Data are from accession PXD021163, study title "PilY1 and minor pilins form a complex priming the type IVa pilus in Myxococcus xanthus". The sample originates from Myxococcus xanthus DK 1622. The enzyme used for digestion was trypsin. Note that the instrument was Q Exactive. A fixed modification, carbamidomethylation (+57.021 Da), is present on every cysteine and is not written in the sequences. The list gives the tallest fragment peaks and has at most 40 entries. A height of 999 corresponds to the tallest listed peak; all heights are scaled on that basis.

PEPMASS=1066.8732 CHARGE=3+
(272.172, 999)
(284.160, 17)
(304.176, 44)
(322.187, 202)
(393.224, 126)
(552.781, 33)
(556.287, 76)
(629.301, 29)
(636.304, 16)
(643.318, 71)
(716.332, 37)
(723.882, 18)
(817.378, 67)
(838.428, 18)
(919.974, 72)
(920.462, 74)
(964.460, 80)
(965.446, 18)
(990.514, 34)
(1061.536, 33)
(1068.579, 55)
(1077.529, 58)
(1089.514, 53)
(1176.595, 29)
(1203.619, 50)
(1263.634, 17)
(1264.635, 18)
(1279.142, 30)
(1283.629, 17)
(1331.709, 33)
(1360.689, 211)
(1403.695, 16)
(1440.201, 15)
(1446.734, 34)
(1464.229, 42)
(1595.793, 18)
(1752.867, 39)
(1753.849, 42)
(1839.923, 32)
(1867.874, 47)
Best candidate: ALHAYSPLHNVKDGTAYPSVLFTSGANDPR 99%
Chemical formula: C143H216N40O44; Share of listed intensity explained: 87%; Bonds covered: 19 of 29; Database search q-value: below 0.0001; Protein: prolyl oligopeptidase (MXAN_3129, Q1D7P1); Species: Myxococcus xanthus; Observed mass: 3197.598 Da; Order not fixed by the main ion series: A1-H3, P7-H9, G14-A16, G25-D28, P29-R30
Assigned peaks:
272.172	y2
1360.689	y13
322.187	b3
393.224	b4
964.460	y9
556.287	b5
919.974	b17++
643.318	b6
817.378	y8
1077.529	y10
1203.619	b11
1867.874	y18
304.176	b3-H2O
1464.229	b28++
1752.867	y17
716.332	y7
990.514	b9
1446.734	b13
1331.709	b12
1061.536	b20++
552.781	b10++
1176.595	y11
629.301	y6
723.882	b13++
1264.635	y12 iso1
838.428	b16++
284.160	internal PSV
1263.634	y12
1403.695	y26++